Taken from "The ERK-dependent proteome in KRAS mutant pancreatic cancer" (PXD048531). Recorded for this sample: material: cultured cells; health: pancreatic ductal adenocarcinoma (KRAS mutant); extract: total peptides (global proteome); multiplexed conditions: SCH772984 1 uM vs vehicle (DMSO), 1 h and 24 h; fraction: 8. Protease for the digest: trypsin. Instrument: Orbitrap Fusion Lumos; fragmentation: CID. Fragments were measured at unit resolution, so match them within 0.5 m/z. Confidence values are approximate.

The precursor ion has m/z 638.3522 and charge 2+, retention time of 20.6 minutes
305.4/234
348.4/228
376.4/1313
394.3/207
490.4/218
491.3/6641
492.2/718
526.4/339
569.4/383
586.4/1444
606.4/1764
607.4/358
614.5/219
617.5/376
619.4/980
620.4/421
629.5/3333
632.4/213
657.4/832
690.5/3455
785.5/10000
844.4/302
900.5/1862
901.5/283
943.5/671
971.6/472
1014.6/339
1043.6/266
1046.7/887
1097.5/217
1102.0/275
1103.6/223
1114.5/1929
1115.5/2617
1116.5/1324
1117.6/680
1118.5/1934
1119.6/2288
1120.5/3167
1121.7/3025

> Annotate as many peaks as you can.
586.4 is y6 | 657.4 is y7 | 785.5 is y9 | 900.5 is y10 | 376.4 is b1 | 491.3 is b2 | 619.4 is b4 | 690.5 is b5 | 844.4 is b7 | 943.5 is b8 | 1014.6 is b9 | 569.4 is y6-NH3 | 348.4 is a1 | 629.5 is prec-H2O^2+ | 492.2 is b2 13C | 620.4 is b4 13C | 901.5 is y10 13C

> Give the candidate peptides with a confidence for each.
1) (+304.21)-ADGAAPGVASR 99%

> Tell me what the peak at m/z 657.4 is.
m/z 657.4 corresponds to y7, i.e. the last 7 residues (APGVASR), charge 1+.

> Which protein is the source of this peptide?
EH domain-binding protein 1-like protein 1 (EHBP1L1, Q8N3D4), residues 1200 to 1210.

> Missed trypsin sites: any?
Zero.

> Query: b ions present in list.
b1, b2, b4, b5, b7, b8 and b9.